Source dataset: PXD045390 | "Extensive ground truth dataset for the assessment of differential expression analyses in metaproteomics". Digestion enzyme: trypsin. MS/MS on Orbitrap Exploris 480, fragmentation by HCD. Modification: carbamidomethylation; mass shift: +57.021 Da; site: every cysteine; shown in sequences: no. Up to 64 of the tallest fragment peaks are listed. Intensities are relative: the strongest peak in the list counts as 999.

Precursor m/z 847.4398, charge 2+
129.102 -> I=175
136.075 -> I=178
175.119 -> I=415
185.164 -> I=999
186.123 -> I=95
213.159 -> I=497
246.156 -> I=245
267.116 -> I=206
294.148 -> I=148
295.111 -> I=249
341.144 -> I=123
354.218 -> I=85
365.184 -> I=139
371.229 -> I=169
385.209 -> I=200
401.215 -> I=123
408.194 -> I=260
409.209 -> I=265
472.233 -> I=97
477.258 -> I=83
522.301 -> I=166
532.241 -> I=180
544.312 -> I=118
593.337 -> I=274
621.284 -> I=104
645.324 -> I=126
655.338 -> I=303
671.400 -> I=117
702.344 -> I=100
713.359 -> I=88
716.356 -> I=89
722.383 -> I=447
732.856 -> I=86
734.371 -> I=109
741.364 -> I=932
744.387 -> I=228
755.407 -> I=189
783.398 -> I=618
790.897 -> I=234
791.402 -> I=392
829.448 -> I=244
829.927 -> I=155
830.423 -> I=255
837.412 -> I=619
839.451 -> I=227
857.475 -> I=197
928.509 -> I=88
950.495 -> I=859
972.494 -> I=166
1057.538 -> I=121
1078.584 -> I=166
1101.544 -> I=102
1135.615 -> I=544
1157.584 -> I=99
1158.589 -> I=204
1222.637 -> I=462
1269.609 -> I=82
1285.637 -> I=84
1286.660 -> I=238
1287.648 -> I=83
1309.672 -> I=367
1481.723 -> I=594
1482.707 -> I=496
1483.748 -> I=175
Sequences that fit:
#1 LVGDSSGKLDEALYAR	99%
Mods: none | Theoretical neutral mass: 1692.8683 Da | Error: -1.9 ppm | Intensity explained: 63% | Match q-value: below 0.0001
Ion assignments: 175.119 y_1; 246.156 y_2; 522.301 y_4; 593.337 y_5; 722.383 y_6; 837.412 y_7; 950.495 y_8; 1078.584 y_9; 1135.615 y_10; 1222.637 y_11; 1309.672 y_12; 655.338 y_12²⁺; 1481.723 y_14; 741.364 y_14²⁺; 790.897 y_15²⁺; 213.159 b_2; 385.209 b_4; 472.233 b_5; 744.387 b_8; 857.475 b_9; 972.494 b_10; 1101.544 b_11; 732.856 y_14-NH3²⁺; 839.451 b_9-H2O; 716.356 b_14-NH3²⁺; 185.164 a_2; 186.123 int GK; 136.075 immonium Y; 791.402 y_15²⁺ M+1